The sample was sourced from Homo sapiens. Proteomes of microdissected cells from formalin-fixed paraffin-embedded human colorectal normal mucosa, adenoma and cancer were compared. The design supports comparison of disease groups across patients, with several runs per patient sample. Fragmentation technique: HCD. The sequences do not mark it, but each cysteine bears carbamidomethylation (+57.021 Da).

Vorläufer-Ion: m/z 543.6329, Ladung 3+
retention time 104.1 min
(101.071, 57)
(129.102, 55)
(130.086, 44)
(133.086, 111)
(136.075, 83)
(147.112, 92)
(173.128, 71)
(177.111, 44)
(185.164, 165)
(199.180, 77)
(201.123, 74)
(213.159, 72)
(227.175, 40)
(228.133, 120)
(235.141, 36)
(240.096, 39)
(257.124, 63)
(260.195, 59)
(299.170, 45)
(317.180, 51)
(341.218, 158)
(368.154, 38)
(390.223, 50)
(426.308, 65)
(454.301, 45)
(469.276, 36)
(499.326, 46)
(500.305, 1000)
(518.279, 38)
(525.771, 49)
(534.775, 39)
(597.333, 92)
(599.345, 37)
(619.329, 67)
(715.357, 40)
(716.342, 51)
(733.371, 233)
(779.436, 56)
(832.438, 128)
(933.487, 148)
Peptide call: VLQQQVTVNTEELK, probability 99%
Mods: none; Chemical formula: C70H121N19O25; Mass error: -0.8 ppm; Bonds covered: 11 of 13; From protein: Keratin, type I cytoskeletal 20 (KRT20, P35900); Protein's organism: Homo sapiens; Observed mass: 1627.877 Da; Order not fixed by the main ion series: V1-L2
Explained peaks:
101.071	immonium Q
129.102	y1-H2O
130.086	y1-NH3
147.112	y1
185.164	a2
213.159	b2
260.195	y2
341.218	b3
469.276	b4
518.279	y4
597.333	b5
619.329	y5
715.357	y6-H2O
716.342	y6-NH3
733.371	y6
779.436	b7-H2O
832.438	y7
933.487	y8